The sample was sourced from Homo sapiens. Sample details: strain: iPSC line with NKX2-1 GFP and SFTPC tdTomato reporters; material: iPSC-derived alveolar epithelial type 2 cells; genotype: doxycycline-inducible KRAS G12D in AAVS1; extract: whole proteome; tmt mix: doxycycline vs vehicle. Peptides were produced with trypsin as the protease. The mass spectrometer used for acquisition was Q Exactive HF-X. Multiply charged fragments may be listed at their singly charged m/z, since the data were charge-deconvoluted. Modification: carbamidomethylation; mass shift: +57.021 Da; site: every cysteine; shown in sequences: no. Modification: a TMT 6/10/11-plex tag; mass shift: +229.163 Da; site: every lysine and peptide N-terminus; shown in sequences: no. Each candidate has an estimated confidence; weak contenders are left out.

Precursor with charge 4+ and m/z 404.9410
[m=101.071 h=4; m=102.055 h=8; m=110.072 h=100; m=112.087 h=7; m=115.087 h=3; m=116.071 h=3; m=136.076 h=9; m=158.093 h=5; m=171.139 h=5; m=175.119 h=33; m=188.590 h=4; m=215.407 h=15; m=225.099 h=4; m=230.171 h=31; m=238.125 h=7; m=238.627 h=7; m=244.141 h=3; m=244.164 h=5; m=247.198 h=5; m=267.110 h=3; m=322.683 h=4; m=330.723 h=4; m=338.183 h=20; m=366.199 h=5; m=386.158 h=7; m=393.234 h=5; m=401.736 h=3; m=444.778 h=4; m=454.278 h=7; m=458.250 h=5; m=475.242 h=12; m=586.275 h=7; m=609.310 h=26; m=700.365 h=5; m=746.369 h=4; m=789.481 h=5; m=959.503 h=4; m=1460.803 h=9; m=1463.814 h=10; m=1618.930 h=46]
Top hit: YTDHGSDHHYR, almost certain
Elemental formula: C67[13C]4H98N21[15N]O22; Mass error: +1.1 ppm; Explained intensity: 57%; Bonds covered: 6 of 10; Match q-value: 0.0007; Protein match: RNA-binding protein 7 (RBM7, Q9Y580); Position in protein: 219-229; Organism: Homo sapiens; Order not fixed by the main ion series: T2-D3, G5-H8
What each peak is: 175.119 [y1], 338.183 [y2], 475.242 [y3], 238.125 [y3++], 393.234 [b1], 609.310 [b3], 746.369 [b4], 158.093 [y1-NH3], 110.072 [Imm-H], 112.087 [Imm-R-NH3], 136.076 [Imm-Y], 230.171 [cleaved tag]